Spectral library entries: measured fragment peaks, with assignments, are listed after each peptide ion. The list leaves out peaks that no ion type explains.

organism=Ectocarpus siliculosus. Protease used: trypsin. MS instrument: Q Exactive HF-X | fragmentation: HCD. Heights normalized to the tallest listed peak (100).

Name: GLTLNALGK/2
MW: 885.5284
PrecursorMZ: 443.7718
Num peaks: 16
74.061 9 imm. T
84.081 37 imm. K-NH3
86.097 100 imm. L/I
129.103 50 y1-H2O
130.087 9 y1-NH3
143.118 61 a2
147.113 12 y1
171.112 19 b2
204.134 14 y2
243.137 7 y5-NH3(2+)
254.151 7 b3-H2O
317.218 7 y3
434.767 7 precursor-H2O(2+)
502.300 15 y5
615.382 8 y6
716.427 7 y7
Probability: 0.99

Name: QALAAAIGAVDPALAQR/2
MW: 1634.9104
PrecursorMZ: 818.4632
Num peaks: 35
172.108 8 a2
175.119 10 y1
182.093 4 b2-H2O
185.128 6 int AL
200.103 23 b2
214.119 4 int AAA
256.167 8 int ALA
295.177 6 b3-H2O
296.160 12 b3-NH3
313.187 31 b3
327.203 13 int ALAA
366.215 7 b4-H2O
367.198 18 b4-NH3
374.212 6 y3
384.224 12 b4
427.265 5 a5
437.251 5 b5-H2O
438.236 26 b5-NH3
455.261 13 b5
481.278 7 int PALAQ
498.306 5 a6
508.290 6 b6-H2O
509.274 15 b6-NH3
526.299 21 b6
639.381 5 b7
655.389 100 y6
770.417 12 y7
809.463 7 precursor-H2O(2+)
869.486 14 y8
940.523 16 y9
997.543 74 y10
1110.633 32 y11
1181.663 25 y12
1252.705 16 y13
1323.739 14 y14
Probability: 0.99

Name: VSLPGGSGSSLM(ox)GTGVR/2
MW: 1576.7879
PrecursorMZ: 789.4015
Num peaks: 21
175.119 5 y1
187.108 10 b2
212.103 5 int PGG
282.181 12 b3-H2O
299.133 4 int PGGS
300.192 20 b3
489.285 5 y5
607.810 23 y14-CH4SO(2+)
630.805 10 y14-H2O(2+)
636.315 4 y6
639.809 100 y14(2+)
696.351 10 y15(2+)
836.432 5 y8
923.476 7 y9
980.475 6 y10
1003.511 5 y11-CH4SO
1060.532 18 y12-CH4SO
1124.527 5 y12
1181.552 11 y13
1214.617 11 y14-CH4SO
1278.612 22 y14
Probability: 0.99